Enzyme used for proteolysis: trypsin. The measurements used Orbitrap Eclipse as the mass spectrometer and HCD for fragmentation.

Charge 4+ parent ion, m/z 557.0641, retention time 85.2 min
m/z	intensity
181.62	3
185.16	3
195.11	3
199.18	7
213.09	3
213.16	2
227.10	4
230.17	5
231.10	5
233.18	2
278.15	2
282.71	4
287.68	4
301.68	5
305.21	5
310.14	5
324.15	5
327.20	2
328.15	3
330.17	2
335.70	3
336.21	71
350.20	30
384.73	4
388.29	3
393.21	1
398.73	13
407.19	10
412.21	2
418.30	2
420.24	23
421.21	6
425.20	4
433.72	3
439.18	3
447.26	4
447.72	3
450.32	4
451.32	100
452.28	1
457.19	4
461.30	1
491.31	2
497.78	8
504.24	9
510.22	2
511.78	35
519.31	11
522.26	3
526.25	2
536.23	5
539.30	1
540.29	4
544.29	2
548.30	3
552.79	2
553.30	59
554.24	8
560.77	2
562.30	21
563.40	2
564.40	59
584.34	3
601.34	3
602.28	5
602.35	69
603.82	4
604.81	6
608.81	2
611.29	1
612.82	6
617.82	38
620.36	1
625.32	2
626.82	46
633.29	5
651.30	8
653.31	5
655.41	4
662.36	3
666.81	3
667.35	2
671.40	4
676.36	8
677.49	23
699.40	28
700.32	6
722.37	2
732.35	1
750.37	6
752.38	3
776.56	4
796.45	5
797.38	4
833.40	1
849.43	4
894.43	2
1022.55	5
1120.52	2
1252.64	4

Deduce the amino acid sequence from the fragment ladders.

The precursor ion at m/z 557.0641 carries charge 4+, so its neutral mass is 2224.227 Da.

y fragments, read from the C-terminus, starting with one water and one proton (19.018):
y1 451.32: +432.30 = K(+304.21)
y2 564.40: +113.08 = L/I
y3 677.49: +113.09 = L/I
y4 776.56: +99.07 = V
Last y -> MH+ (whole peptide): 1448.67 = an open gap

Reading the b ions from the N-terminus, with a proton (1.007) as the start:
b1 420.24: +419.23 = D with the terminal +304.21
b2 519.31: +99.07 = V
b3 700.32: +181.01 = T(+79.97)
b4 797.38: +97.06 = P
b5 894.43: +97.05 = P
b7 1120.52: +226.09 = a gap consistent with E + P

Joining the ladders at b 1120.52 and y 776.56: 329.16 = an open gap

Together the steps give (tmtpro)-DVT(ph)PP[gap 226.09][gap 329.16]VLLK(tmtpro), with each open stretch written as its mass. L is written for L/I.

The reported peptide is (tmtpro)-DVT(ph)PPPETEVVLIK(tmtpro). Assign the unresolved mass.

226.09 Da is PE, whose residues add up to 226.095.
329.16 Da is TEV, whose residues add up to 329.159.
Total: 2224.225 Da calculated, 2224.227 Da from the precursor.

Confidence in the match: almost certain, 99%
Fragment ions:
m/z 451.32: y1
m/z 602.35: b3-H3PO4
m/z 564.40: y2
m/z 699.40: b4-H3PO4
m/z 677.49: y3
m/z 420.24: b1
m/z 519.31: b2
m/z 554.24: PPETE internal
m/z 651.30: PPPETE internal
m/z 700.32: b3
m/z 421.21: PPPE internal
m/z 1022.55: b7-H3PO4
m/z 796.45: b5-H3PO4
m/z 305.21: intact tag
m/z 324.15: PPE internal
m/z 653.31: PPETEV internal
m/z 310.14: PET-H2O internal
m/z 797.38: b4
m/z 282.71: y2^2
m/z 457.19: PETE internal
m/z 776.56: y4
m/z 425.20: PPET internal
m/z 1252.64: b9-H3PO4
m/z 328.15: PET internal
m/z 522.26: PPPET internal
m/z 491.31: a2
m/z 1120.52: b7
m/z 330.17: TEV internal
m/z 894.43: b5